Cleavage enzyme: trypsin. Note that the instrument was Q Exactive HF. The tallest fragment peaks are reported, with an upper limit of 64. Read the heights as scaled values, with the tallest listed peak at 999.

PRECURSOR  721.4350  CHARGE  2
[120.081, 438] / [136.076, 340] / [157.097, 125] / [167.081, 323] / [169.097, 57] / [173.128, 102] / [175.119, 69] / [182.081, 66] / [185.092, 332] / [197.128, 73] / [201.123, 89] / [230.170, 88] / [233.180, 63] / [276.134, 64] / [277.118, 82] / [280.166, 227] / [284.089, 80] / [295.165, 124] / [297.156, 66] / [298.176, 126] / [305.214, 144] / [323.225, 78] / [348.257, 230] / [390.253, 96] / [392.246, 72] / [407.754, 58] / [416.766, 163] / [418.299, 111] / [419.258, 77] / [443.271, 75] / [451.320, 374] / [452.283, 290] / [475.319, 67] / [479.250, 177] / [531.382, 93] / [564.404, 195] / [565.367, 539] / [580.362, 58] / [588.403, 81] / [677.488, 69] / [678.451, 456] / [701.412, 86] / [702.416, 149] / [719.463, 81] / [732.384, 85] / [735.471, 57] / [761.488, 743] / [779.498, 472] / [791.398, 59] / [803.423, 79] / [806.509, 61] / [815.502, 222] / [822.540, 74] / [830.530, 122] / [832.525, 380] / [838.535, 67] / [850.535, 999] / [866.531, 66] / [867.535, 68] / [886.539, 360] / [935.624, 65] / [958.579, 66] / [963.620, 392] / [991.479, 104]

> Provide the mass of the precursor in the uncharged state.
The neutral mass is 1440.855 Da, from (m/z − 1.00728) × 2.

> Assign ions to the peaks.
| m/z | ion |
|---|---|
| 182.081 | y1 +Y |
| 295.165 | y2 +I |
| 479.250 | y4 +PS |
| 452.283 | b1 +(tmtpro)-F |
| 565.367 | b2 +I |
| 678.451 | b3 +I |
| 779.498 | b4 +T |
| 850.535 | b5 +A |
| 963.620 | b6 +L |
| 761.488 | b4-H2O |
| 832.525 | b5-H2O |
| 822.540 | a5 |
| 935.624 | a6 |
| 157.097 | int. PS-CO |
| 167.081 | int. PS-H2O |
| 173.128 | int. SI-CO |
| 185.092 | int. PS |
| 201.123 | int. SI |
| 280.166 | int. LPS-H2O |
| 298.176 | int. LPS |
| 120.081 | imm. F |
| 136.076 | imm. Y |
| 305.214 | whole tag |

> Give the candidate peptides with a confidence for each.
(tmtpro)-FIITALPSIY
Estimated probability: 0.99
Alternative assignments: none close